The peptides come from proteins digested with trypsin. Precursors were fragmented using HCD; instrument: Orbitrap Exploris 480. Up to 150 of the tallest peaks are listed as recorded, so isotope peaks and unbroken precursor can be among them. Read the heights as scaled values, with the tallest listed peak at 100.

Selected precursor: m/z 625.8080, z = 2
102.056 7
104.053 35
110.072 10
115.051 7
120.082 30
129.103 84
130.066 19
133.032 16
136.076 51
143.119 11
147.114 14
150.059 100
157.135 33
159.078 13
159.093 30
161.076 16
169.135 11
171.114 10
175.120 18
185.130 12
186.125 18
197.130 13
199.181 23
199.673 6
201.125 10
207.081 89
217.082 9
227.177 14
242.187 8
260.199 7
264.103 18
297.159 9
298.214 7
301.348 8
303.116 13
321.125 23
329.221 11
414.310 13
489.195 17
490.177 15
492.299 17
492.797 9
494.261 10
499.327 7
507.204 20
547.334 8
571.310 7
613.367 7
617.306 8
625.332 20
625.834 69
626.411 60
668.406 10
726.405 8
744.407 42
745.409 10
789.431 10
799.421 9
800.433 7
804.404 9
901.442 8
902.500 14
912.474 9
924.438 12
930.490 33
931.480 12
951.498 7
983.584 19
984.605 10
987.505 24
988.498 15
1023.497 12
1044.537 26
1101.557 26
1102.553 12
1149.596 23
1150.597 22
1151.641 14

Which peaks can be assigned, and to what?
- 150.059: y1
- 207.081: y2
- 264.103: y3
- 321.125: y4
- 507.204: y5
- 242.187: b2
- 329.221: b3
- 499.327: b5
- 613.367: b7
- 744.407: b8
- 930.490: b9
- 987.505: b10
- 494.261: b10^2
- 1044.537: b11
- 1101.557: b12
- 303.116: y4-H2O
- 726.405: b8-H2O
- 912.474: b9-H2O
- 902.500: a9
- 115.051: int(GG)
- 143.119: int(IG-CO)
- 171.114: int(IG)
- 201.125: int(LS)
- 104.053: immonium M
- 159.093: immonium W
- 745.409: b8 M+1
- 1102.553: b12 M+1

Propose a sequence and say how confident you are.
KLSIGGGMWGGGM, 99%

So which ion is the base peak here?
Ion y1 is the peak at m/z 150.059: the last residue (M), charge 1+.